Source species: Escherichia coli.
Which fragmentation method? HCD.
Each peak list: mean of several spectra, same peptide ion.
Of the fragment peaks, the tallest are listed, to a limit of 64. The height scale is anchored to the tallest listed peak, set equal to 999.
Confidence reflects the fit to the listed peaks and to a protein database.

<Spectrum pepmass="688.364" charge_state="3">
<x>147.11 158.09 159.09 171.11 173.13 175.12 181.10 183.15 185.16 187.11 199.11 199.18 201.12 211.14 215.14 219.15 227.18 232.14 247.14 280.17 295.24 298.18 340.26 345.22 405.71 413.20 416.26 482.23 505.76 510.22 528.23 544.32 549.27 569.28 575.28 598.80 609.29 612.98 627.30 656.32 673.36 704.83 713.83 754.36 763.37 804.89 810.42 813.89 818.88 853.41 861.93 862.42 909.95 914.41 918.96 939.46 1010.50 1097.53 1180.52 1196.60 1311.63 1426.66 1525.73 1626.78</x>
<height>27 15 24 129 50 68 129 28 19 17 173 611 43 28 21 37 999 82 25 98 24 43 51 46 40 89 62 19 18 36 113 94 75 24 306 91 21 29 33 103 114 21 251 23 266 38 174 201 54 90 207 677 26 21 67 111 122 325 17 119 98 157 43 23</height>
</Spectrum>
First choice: ILIPTVN[Deamidated]DVSAEHEQALGR, 0.99
Modified residues: deamidation on N7; Chemical formula: C89H147N25O31; Monoisotopic mass: 2062.0695 Da; Bond coverage: 17 of 18; Protein: Purine nucleoside phosphoramidase (hinT, P0ACE7); Position in protein: 46-64; Residues the ladder does not order: none
Matched peaks:
* 227.18 = b2+
* 862.42 = y16++
* 199.18 = a2+
* 1097.53 = y10+
* 575.28 = y16+++
* 763.37 = y14++
* 713.83 = y13++
* 813.89 = y15++
* 810.42 = y7+
* 199.11 = int PT
* 1426.66 = y13+
* 181.10 = int PT-H2O
* 171.11 = int LG
* 1010.50 = y9+
* 1196.60 = y11+
* 673.36 = y6+
* 528.23 = int PTVN[Deamidated]D
* 939.46 = y8+
* 656.32 = y12++
* 280.17 = int PTV-H2O
* 1311.63 = y12+
* 544.32 = y5+
* 598.80 = y11++
* 853.41 = y16-H2O++
* 413.20 = int PTVN[Deamidated]
* 232.14 = y2+
* 549.27 = y10++
* 175.12 = y1+
* 918.96 = y17++
* 416.26 = y4+
* 340.26 = b3+
* 173.13 = int TV-CO
* 345.22 = y3+
* 298.18 = int PTV
* 1525.73 = y14+
* 201.12 = int TV
* 405.71 = y7++
* 804.89 = y15-H2O++
* 627.30 = int PTVN[Deamidated]DV
* 612.98 = y17+++
* 183.15 = int IP-CO
* 211.14 = int IP
* 909.95 = y17-H2O++
* 754.36 = y14-H2O++
* 1626.78 = y15+
* 704.83 = y13-H2O++
* 505.76 = y9++
* 187.11 = int VS
* 158.09 = y1-NH3+